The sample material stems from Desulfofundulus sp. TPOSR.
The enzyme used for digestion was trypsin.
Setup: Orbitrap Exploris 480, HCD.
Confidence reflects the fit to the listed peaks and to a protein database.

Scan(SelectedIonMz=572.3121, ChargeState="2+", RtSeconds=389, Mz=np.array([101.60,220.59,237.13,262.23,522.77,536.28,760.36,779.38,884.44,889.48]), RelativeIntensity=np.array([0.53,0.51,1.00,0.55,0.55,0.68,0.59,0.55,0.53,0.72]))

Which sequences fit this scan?
  VHKKDHHSR (99%)

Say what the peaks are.
237.13 (b2) | 522.77 (y8++) | 536.28 (y4) | 779.38 (y6) | 889.48 (y7-H2O)

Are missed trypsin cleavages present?
Cleavage did not occur after K3 and K4; the total is 2.

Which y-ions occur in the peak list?
y4, y6 and y8.